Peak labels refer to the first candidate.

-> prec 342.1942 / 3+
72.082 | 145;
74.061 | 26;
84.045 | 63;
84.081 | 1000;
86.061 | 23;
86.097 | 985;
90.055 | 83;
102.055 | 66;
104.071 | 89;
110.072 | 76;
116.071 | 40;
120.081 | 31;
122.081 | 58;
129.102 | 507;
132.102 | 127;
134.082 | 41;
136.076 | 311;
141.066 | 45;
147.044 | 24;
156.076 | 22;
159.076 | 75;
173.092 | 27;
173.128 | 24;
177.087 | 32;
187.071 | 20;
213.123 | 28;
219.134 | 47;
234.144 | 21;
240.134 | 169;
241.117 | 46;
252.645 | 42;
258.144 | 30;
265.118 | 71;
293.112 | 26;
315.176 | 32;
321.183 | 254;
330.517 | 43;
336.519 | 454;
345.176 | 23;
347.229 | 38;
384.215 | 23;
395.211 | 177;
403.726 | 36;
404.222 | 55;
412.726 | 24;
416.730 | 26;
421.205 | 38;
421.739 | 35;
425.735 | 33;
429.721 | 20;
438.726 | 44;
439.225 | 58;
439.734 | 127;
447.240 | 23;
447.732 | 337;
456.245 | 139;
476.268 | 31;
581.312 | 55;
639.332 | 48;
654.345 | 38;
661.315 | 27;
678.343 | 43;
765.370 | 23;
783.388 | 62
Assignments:
132.102	y1 +L
219.134	y2 +S
347.229	y3 +K
476.268	y4 +E
639.332	y5 +Y
384.215	y6++ +K
258.144	b2 +KE
678.343	b5 +KYE
403.726	b6++ +K
447.240	b7++ +S
439.734	y7-H2O++
240.134	b2-H2O
241.117	b2-NH3
661.315	b5-NH3
395.211	b6-NH3++
438.726	b7-NH3++
336.519	precursor-NH3+++
265.118	internal YE-CO
293.112	internal YE
345.176	internal EKS
421.205	internal EKY
84.045	imm(E-H2O)
84.081	imm(K-NH3)
86.097	imm(L/I)
102.055	imm(E)
136.076	imm(Y)
Top candidate: KEKYEKSL
Certainty: 99%
Not ruled out: none found
Theoretical neutral mass: 1023.5601 Da
Share of listed intensity explained: 60%
Species: Homo sapiens
Precursor neutral mass: 1023.561 Da

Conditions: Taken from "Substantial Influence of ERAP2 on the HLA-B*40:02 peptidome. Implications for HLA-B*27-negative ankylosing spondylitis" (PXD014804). Organism of origin: Homo sapiens. Prep note: protease digestion skipped. The spectra come from Q Exactive, and fragmentation was by HCD.